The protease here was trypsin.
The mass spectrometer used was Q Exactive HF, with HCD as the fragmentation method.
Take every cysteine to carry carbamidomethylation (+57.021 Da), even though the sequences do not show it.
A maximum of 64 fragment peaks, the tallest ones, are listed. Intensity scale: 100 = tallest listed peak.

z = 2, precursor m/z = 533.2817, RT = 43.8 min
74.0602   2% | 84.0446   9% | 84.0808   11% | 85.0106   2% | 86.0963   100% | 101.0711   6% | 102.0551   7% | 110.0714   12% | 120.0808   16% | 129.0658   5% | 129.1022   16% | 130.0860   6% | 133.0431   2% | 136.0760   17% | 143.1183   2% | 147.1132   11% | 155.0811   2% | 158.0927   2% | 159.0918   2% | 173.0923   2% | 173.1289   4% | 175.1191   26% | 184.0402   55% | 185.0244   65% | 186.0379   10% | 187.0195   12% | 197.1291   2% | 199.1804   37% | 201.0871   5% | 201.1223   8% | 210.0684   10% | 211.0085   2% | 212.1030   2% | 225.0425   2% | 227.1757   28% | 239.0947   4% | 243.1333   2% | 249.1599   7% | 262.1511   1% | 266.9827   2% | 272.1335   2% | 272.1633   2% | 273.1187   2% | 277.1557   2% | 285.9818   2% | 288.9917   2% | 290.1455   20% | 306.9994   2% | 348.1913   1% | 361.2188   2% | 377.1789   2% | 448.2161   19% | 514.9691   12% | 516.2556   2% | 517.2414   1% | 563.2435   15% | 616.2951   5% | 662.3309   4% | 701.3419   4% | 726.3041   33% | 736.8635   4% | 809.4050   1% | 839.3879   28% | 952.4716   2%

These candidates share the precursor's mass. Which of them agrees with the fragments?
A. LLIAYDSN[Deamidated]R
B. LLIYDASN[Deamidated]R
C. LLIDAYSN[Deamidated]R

Pick B, LLIYDASN[Deamidated]R. Tally of matched b and y ions: 7 for A, 9 for B and 7 for C.

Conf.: confident
Interpreted peaks:
y1 +R	175.12
y2 +N[Deamidated]	290.15
y3 +S	377.18
y4 +A	448.22
y5 +D	563.24
y6 +Y	726.30
y7 +I	839.39
y8 +L	952.47
b2 +LL	227.18
y1-NH3	158.09
y2-H2O	272.13
y2-NH3	273.12
a2	199.18
internal-IY-CO	249.16
internal-IY	277.16
L/I immonium	86.10
Y immonium	136.08